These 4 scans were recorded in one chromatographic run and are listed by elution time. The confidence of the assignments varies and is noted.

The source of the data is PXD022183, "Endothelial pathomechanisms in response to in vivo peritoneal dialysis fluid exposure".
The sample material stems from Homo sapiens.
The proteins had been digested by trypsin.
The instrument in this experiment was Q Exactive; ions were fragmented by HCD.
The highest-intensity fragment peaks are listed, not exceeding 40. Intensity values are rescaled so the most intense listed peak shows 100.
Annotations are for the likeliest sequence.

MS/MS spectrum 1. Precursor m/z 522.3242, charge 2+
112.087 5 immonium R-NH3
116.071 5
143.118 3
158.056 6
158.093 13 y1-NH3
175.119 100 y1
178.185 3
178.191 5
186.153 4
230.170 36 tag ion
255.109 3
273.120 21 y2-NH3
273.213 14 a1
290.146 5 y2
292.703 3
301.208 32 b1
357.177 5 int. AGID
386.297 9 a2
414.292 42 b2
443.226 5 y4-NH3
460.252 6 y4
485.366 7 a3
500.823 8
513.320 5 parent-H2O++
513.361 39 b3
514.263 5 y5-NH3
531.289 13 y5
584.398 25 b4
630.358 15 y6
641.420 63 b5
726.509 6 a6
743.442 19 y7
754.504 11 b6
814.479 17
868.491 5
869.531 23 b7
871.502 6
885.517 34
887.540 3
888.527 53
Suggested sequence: [TMT6plex]-ALVAGIDR
Assignment confidence: 99%

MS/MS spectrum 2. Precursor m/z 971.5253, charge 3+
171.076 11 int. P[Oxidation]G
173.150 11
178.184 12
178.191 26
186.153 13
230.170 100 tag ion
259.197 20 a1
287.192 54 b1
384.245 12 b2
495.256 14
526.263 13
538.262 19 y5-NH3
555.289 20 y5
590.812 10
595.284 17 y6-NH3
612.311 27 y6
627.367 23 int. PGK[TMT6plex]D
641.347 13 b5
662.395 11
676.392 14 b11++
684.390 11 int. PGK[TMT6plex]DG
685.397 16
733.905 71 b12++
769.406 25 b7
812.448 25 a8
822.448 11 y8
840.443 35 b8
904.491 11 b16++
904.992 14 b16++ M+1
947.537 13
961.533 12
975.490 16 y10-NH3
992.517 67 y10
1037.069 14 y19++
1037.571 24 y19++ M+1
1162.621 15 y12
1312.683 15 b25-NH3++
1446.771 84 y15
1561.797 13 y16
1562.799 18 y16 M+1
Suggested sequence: [TMT6plex]-GPP[Oxidation]GSAGAPGK[TMT6plex]DGLNGLP[Oxidation]GPIGP[Oxidation]P[Oxidation]GPR
Assignment confidence: 35%
Close rivals: [TMT6plex]-GPP[Oxidation]GSAGAPGK[TMT6plex]DGLNGLP[Oxidation]GPIGPP[Oxidation]GP[Oxidation]R (35%)

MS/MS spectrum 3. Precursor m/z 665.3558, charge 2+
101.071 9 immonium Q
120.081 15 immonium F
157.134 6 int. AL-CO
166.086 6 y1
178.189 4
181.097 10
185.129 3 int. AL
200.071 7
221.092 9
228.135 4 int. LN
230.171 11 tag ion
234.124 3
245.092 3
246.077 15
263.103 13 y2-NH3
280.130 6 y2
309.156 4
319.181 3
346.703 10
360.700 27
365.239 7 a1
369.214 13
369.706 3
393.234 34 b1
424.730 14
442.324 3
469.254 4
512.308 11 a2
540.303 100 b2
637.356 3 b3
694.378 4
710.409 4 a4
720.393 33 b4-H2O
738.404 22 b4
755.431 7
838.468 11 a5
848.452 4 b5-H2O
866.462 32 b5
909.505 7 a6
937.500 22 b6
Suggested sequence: [TMT6plex]-YFPTQALNF
Assignment confidence: 99%

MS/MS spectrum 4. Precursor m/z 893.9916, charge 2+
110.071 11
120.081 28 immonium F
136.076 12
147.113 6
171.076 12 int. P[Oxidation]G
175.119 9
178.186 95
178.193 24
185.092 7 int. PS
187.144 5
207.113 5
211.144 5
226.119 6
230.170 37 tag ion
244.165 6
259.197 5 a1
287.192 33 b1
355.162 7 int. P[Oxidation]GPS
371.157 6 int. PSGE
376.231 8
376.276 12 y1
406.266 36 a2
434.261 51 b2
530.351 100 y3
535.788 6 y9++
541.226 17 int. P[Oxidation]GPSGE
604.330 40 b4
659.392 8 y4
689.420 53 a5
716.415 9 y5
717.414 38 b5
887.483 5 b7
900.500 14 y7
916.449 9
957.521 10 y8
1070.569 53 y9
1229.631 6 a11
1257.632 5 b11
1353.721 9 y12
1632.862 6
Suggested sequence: [TMT6plex]-GFP[Oxidation]GLP[Oxidation]GPSGEPGK[TMT6plex]
Assignment confidence: 75%